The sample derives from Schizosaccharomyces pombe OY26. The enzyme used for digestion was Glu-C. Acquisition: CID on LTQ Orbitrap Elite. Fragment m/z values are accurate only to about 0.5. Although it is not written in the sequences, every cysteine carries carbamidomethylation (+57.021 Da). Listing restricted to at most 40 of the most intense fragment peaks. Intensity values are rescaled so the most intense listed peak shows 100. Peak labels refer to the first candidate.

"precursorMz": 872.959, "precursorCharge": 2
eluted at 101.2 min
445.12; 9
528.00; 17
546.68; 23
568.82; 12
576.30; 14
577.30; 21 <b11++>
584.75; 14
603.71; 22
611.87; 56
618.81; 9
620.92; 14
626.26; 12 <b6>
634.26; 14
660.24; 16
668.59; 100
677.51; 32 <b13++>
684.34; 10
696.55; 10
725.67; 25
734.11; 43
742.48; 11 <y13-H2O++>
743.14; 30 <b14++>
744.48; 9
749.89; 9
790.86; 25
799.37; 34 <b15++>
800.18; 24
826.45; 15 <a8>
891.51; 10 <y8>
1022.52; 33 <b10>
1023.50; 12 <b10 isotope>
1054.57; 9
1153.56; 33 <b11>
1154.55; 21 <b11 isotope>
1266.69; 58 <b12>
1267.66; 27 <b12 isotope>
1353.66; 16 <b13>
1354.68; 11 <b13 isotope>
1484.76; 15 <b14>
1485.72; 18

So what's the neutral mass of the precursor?
By the relation M = (m/z − 1.00728) × 2, M is 1743.903 Da.

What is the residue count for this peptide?
16 residues.

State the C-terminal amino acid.
Glutamate, written E.

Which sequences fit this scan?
{"VSGLLRNNPAMLSMIE": "high, 99%"}